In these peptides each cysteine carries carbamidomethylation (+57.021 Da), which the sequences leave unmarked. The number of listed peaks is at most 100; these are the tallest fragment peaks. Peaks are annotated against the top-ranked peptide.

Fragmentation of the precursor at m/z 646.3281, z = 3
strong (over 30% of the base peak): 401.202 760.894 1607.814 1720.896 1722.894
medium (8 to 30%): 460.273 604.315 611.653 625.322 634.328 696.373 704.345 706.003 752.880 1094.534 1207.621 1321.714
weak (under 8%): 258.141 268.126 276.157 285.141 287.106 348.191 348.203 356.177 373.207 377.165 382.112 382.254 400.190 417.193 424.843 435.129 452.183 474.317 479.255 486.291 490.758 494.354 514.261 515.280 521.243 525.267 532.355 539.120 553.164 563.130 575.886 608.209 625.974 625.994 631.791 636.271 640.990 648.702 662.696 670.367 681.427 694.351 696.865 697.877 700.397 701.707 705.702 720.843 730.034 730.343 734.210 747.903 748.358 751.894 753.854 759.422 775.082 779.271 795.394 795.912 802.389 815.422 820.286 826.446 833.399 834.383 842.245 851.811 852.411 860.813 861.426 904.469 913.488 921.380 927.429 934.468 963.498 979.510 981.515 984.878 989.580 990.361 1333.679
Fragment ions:
276.16 y_2
460.27 y_4
704.35 y_6
979.51 y_8
1094.53 y_9
1207.62 y_10
604.32 y_10(2+)
696.37 y_12(2+)
760.89 y_13(2+)
1607.81 y_14
1720.90 y_15
417.19 b_4
258.14 y_2-18
833.40 y_7-18
834.38 y_7-17
751.89 y_13-18(2+)
730.34 b_13-18(2+)
401.20 internal LSEA
Candidate: DTLSEAILDKFEDLAEK
Probability correct: 99%
Also possible: none
Elemental formula: C85H137N19O32
Precursor error: -2.7 ppm
Explained intensity: 46%
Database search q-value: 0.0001
Measured neutral mass: 1935.962 Da

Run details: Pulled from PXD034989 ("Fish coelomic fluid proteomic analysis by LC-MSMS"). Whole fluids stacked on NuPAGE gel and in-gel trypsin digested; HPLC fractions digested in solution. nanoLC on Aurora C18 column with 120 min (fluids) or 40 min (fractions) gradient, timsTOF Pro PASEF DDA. Peptides were produced with trypsin as the protease. Acquisition was done on timsTOF Pro.